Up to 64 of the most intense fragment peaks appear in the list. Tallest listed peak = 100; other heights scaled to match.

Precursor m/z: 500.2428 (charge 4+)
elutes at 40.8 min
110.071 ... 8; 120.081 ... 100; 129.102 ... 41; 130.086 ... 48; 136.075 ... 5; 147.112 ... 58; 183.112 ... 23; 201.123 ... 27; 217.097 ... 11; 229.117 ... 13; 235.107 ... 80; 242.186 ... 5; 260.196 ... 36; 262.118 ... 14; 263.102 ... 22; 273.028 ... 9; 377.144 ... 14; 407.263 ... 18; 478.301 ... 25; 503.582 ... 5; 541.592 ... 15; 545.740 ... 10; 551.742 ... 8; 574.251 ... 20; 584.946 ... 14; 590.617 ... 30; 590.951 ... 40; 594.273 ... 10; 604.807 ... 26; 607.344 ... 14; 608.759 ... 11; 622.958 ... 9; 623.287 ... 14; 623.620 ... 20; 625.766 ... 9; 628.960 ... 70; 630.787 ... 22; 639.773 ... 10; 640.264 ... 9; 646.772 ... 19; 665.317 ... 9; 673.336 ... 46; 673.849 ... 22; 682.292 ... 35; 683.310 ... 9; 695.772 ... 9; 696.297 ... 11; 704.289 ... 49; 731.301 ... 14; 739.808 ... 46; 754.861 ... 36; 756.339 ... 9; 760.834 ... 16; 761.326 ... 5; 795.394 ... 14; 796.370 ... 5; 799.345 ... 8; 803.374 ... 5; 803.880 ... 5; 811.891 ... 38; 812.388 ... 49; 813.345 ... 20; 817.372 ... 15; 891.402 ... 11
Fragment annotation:
147.112,y1
260.196,y2
407.263,y3
478.301,y4
607.344,y5
604.807,y10²⁺
673.336,y11²⁺
754.861,y12²⁺
503.582,y12³⁺
811.891,y13²⁺
541.592,y13³⁺
590.617,y14³⁺
628.960,y15³⁺
229.117,b2
630.787,b10²⁺
760.834,b12²⁺
129.102,y1-H2O
130.086,y1-NH3
242.186,y2-H2O
803.374,y13-NH3²⁺
201.123,a2
235.107,internal DF-CO
262.118,internal FN
263.102,internal DF
377.144,internal DFN
110.071,imm(H)
120.081,imm(F)
136.075,imm(Y)
590.951,y14³⁺ iso1
803.880,y13-NH3²⁺ iso1
812.388,y13²⁺ iso1
Assignment: LDFNYHRQEGMEAFLK
ID confidence: high
Modified residues: none | Error: -2.2 ppm | Explained intensity: 65% | Cleavages seen: 12 of 15 | Protein match: Carboxypeptidase M (CPM, P14384) | Location: 18-33 | Observed mass: 1996.942 Da | Order not fixed by the main ion series: R7-G10

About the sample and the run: In terms of species, the sample is from Homo sapiens. The fragments were produced by HCD.